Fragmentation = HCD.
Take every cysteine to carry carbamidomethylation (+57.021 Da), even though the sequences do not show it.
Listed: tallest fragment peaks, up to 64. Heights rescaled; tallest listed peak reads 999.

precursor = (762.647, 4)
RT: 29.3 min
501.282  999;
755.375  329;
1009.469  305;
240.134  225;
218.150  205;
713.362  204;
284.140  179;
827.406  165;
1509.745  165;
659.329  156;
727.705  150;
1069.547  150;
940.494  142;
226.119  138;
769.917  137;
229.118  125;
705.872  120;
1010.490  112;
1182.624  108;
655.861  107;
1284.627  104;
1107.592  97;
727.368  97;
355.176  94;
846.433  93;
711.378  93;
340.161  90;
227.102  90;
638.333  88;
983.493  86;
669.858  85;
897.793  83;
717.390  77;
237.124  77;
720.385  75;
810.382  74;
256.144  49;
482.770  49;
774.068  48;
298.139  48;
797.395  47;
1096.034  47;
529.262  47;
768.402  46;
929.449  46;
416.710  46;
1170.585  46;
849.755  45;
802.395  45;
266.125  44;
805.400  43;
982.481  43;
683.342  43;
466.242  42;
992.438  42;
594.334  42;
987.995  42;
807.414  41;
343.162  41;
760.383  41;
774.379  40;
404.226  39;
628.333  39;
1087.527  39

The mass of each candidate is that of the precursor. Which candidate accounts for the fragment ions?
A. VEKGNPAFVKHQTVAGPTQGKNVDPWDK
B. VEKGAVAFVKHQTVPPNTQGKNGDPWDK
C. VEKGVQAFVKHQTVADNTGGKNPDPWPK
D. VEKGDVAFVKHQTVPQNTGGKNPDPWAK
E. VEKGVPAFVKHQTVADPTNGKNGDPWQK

Candidate D, VEKGDVAFVKHQTVPQNTGGKNPDPWAK.

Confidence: 0.99
Matched peaks: 218.150 y2+, 226.119 int(PQ), 229.118 b2+, 256.144 int(PW-CO), 266.125 int(HQ), 284.140 int(PW), 340.161 int(PQN), 343.162 int(GDVA), 355.176 int(PWA), 404.226 y3+, 466.242 int(HQTV), 501.282 y4+, 529.262 b5+, 628.333 b6+, 669.858 b12++, 711.378 b13-H2O++, 713.362 y6+, 720.385 b13++, 755.375 y14++, 769.917 b14++, 807.414 y22+++, 810.382 y7-NH3+, 827.406 y7+, 846.433 b8+, 849.755 b24+++, 897.793 y25+++, 940.494 y26+++, 983.493 y27+++, 987.995 y18++, 1069.547 y10+, 1170.585 y11+, 1284.627 y12+, 1509.745 y14+